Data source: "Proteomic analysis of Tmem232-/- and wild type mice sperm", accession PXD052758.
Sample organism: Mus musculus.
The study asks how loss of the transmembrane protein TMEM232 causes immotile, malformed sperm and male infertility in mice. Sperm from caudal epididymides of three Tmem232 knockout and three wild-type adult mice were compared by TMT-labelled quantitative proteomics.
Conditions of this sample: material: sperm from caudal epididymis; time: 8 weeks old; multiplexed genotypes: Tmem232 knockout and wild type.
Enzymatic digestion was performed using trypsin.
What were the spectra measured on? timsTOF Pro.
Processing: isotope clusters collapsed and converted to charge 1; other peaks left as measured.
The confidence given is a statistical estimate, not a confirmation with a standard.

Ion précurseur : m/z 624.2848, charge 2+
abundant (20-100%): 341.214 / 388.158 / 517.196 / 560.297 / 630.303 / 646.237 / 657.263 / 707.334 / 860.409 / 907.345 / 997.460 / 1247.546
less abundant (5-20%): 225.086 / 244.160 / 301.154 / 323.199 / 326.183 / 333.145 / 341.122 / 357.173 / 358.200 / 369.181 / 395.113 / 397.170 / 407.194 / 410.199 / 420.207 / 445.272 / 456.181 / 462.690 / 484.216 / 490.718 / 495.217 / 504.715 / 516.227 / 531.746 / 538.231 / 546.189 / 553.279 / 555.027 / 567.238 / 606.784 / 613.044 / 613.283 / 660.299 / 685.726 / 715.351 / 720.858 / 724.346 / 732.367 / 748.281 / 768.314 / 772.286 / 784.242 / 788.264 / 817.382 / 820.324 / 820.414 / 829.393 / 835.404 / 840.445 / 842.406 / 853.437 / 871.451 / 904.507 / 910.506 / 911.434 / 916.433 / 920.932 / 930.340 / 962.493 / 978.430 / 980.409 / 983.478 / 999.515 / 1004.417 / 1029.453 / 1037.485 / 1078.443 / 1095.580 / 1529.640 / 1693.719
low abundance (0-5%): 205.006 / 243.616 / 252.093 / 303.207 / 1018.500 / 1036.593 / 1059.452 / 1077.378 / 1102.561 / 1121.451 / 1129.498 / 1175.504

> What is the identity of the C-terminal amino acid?
K = lysine.

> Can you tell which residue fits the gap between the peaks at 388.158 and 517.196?
Subtraction gives 129.038, which matches the residue mass of glutamate (E) (129.043).

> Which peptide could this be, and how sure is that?
* SYHEEFNPPK - 99%

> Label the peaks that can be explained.
244.160 = y2, 341.214 = y3, 860.409 = y7, 997.460 = y8, 388.158 = b3, 517.196 = b4, 646.237 = b5, 907.345 = b7, 490.718 = y8-17^2+, 1247.546 = prec

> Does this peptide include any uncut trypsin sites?
No.

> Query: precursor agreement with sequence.
m/z (calc) = 624.2882; error = -5.4 ppm.

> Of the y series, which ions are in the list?
y2, y3, y7 and y8.